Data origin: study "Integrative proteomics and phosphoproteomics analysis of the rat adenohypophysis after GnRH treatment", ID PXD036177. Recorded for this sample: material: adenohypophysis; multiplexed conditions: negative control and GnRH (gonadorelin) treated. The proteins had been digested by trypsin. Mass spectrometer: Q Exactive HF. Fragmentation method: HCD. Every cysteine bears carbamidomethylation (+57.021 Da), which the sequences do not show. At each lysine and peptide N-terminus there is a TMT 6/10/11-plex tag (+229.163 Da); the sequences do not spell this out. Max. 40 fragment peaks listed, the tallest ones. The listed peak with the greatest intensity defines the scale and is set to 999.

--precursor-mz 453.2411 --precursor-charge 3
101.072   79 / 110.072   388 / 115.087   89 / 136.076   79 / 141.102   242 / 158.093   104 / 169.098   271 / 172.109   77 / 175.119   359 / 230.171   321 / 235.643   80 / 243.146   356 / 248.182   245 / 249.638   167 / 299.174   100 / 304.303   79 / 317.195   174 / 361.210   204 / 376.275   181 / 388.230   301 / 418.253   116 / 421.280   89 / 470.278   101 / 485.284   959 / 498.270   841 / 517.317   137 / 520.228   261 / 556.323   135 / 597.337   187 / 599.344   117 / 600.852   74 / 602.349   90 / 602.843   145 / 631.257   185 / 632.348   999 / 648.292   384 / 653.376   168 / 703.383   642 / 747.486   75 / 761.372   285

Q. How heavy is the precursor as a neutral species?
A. Computed: 1356.701 Da. Method: (m/z − 1.00728) × 3.

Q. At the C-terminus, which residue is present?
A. Arginine, symbol R.

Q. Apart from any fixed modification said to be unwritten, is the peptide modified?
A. No, none.

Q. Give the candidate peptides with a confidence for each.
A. MHVLQCQGR, probability 0.99

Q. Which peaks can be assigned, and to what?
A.
ion	m/z
y1 +R	175.119
y4 +CQG	520.228
y5 +Q	648.292
y6 +L	761.372
b1 +M	361.210
b2 +H	498.270
b2++	249.638
b3 +V	597.337
b3++	299.174
y1-NH3	158.093
y5-NH3	631.257
a2	470.278
immonium Q	101.072
immonium H	110.072
tag ion	230.171

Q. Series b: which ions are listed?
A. b1, b2 and b3.